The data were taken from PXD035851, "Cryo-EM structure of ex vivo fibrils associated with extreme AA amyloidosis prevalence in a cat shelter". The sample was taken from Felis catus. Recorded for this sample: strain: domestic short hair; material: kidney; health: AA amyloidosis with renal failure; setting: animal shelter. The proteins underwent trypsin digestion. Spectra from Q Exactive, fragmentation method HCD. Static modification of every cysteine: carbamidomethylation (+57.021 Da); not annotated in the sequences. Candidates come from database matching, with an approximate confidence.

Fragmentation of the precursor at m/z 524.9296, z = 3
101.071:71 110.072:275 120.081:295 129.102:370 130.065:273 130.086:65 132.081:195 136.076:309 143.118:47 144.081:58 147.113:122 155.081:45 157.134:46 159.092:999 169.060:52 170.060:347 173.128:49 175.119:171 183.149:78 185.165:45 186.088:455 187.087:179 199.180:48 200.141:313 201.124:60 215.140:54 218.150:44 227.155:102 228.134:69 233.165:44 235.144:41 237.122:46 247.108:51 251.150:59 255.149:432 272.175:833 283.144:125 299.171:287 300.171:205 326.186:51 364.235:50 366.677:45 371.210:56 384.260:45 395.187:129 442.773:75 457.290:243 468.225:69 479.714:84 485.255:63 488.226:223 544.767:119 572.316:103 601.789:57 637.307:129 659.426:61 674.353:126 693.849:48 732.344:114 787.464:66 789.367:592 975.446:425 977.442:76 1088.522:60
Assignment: WLANIWGCDGKPR - 0.99
Modifications: only the fixed ones
Chemical formula: C71H105N21O18S
Calculated monoisotopic mass: 1571.7667 Da
Precursor error: +0.2 ppm
Bond coverage: 11 of 12
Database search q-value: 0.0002
Protein: Alanine--glyoxylate aminotransferase (AGXT, P41689)
Protein's organism: Felis catus
Order not fixed by the main ion series: G10-K11
Identified fragments: {"159.092": "Imm-W", "272.175": "y2", "789.367": "y7", "186.088": "int AN", "255.149": "y2-NH3", "975.446": "y8", "200.141": "int NI-CO", "299.171": "int LAN", "457.290": "y4", "488.226": "y8++", "300.171": "b2", "175.119": "y1", "637.307": "y11++", "395.187": "y7++", "544.767": "y9++", "732.344": "y6", "572.316": "y5", "479.714": "y8-NH3++", "228.134": "int NI", "468.225": "b4-NH3", "485.255": "b4", "1088.522": "y9", "601.789": "y10++", "371.210": "b3", "693.849": "y12++", "366.677": "y6++"}